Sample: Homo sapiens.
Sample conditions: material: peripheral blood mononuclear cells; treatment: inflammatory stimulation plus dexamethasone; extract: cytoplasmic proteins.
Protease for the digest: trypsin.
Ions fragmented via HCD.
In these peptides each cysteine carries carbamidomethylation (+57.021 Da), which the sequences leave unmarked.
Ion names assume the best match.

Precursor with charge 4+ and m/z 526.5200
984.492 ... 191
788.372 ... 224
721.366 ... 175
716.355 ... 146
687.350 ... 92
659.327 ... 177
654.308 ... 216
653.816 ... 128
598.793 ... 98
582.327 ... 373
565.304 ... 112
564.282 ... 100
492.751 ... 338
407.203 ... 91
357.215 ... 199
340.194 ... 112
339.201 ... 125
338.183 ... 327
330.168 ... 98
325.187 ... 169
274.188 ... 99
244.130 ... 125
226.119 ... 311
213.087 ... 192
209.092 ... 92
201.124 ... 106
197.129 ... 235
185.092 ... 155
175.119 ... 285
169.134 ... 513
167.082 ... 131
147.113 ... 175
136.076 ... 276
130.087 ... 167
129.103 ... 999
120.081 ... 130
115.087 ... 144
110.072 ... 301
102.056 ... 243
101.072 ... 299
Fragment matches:
y(1)+ 147.113
y(4)+ 564.282
y(6)+ 788.372
y(8)+ 984.492
y(8)++ 492.751
y(10)++ 598.793
b(2)+ 244.130
b(3)+ 357.215
b(5)+ 582.327
b(6)++ 340.194
y(1)-H2O+ 129.103
y(1)-NH3+ 130.087
y(11)-H2O++ 654.308
b(2)-H2O+ 226.119
b(3)-H2O+ 339.201
b(5)-NH3+ 565.304
int. QPV 325.187
immonium Q 101.072
immonium E 102.056
immonium H 110.072
Proposed peptides:
  DKLPQPVQ[+0.9840]PDPVSHCKEK [strong]
  DKLPQPVQPDPVSHCKEK selected as M+1 [very weak]
Modified residues: deamidation on Q8
Formula: C91H147N25O30S
Theoretical neutral mass: 2102.0466 Da
Mass error: +2.0 ppm
Intensity explained: 58%